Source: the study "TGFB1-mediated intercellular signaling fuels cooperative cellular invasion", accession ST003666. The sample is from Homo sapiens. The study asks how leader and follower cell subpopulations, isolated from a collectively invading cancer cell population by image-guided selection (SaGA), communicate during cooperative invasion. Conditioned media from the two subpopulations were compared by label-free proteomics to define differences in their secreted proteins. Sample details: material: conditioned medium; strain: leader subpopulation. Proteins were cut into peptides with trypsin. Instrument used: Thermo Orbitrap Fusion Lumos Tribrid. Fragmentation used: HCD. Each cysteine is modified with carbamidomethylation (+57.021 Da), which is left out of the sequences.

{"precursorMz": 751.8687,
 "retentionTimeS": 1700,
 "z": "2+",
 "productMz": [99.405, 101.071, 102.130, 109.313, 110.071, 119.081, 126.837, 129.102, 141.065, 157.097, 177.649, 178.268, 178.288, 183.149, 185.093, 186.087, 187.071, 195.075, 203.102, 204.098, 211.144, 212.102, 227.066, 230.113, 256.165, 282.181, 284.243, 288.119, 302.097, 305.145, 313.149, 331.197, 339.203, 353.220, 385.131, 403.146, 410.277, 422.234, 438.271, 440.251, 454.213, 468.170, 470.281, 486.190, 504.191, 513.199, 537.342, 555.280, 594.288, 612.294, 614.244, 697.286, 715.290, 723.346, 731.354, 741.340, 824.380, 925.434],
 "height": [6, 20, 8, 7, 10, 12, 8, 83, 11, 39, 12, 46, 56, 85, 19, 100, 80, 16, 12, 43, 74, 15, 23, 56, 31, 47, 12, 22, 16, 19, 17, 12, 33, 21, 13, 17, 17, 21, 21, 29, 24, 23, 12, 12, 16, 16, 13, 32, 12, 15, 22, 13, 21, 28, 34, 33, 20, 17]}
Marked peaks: 101.07 -> imm Q, 129.10 -> a2, 157.10 -> b2, 186.09 -> y2-H2O, 187.07 -> y2-NH3, 204.10 -> y2, 212.10 -> int AGT-H2O, 230.11 -> int AGT, 256.17 -> b3, 282.18 -> int PLA, 288.12 -> y3-NH3, 302.10 -> int DGE, 305.15 -> y3, 339.20 -> int PLAG, 353.22 -> b4, 403.15 -> int TDGE, 440.25 -> int PLAGT, 537.34 -> b6, 555.28 -> int PLAGTD
Candidate: GVVPLAGTDGETTTQG
Match probability: 0.90
Theoretical neutral mass: 1501.7260 Da
Precursor mass error: -2.1 ppm
Matched intensity: 46%
Backbone bonds with an ion: 6 of 15
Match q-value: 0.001
Protein's organism: Homo sapiens
Termini: one end was not made by the enzyme